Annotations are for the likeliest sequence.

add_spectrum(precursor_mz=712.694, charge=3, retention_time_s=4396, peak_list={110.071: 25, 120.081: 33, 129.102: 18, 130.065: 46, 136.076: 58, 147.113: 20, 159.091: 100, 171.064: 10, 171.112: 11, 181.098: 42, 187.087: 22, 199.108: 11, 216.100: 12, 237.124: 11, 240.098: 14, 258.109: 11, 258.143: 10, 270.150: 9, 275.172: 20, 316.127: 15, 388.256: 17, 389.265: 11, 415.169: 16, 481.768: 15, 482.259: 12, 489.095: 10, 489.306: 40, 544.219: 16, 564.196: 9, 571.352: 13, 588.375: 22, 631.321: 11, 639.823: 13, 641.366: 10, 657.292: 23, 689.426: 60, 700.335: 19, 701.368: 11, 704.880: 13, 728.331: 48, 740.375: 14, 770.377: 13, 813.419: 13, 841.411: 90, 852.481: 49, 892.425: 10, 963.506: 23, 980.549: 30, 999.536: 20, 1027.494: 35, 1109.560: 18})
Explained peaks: Imm-W 159.091; b8 841.411; y6 689.426; Imm-Y 136.076; y7 852.481; b7 728.331; y4 489.306; b9 1027.494; y8 980.549; y8-17 963.506; int. PGMEEL 657.292; y5 588.375; y1 147.113; y2 275.172; a7 700.335; y1-18 129.102; y3 388.256; int. PGME 415.169; int. WE 316.127; y8-18^2+ 481.768; int. EQ-18 240.098; y11^2+ 704.880; y10-17^2+ 639.823; a8 813.419; y5-17 571.352; y8-17^2+ 482.259; int. EQ 258.109; y2-17 258.143
Candidate: APGMEELIWEQYTVTLQK
Match confidence: confident, 99%
Close rivals: none
Elemental formula: C97H150N22O30S
Bonds covered: 11 of 17
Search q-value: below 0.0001
From protein: Tight junction protein 2 (TJP2, Q9UDY2)
Residues: 21-38
Residues the ladder does not order: A1-L7

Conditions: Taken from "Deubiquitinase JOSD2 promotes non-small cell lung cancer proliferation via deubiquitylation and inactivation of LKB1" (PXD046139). The sample is from Homo sapiens. Recorded for this sample: material: cell lysate affinity pull-down. The digesting enzyme was trypsin. The instrument in this experiment was Q Exactive Plus; ions were fragmented by HCD.